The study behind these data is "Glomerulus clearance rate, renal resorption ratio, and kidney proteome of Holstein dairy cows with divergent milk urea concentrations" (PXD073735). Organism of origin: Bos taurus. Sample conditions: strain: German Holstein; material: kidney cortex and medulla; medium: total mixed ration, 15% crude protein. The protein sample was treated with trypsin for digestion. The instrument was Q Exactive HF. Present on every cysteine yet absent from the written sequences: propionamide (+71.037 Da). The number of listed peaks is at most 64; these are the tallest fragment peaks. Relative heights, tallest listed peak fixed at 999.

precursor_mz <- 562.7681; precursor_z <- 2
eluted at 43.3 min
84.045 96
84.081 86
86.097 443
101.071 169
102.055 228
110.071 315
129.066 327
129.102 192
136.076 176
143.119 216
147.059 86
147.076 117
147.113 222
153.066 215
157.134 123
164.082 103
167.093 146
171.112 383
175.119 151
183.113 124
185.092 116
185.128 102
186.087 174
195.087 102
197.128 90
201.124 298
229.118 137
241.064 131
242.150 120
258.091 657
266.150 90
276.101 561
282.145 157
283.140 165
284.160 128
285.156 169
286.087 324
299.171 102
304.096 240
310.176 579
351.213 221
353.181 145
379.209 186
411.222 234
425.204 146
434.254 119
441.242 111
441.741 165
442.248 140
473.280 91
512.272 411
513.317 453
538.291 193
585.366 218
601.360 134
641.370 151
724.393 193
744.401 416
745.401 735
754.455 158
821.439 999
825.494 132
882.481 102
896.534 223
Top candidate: ECPSVLDYK
Probability: 99%
Bonds covered: 6 of 8
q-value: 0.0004
Protein's organism: Bos taurus
Measured neutral mass: 1123.522 Da
Fragment ions:
  84.045 E-H2O immonium
  84.081 K-NH3 immonium
  86.097 L/I immonium
  102.055 a1
  129.102 y1-H2O
  136.076 Y immonium
  147.113 y1
  266.150 int. PSV-H2O
  276.101 a2
  284.160 int. PSV
  286.087 b2-H2O
  304.096 b2
  310.176 y2
  411.222 y7 2+
  425.204 y3
  512.272 int. PSVLD
  538.291 y4
  724.393 y6
  821.439 y7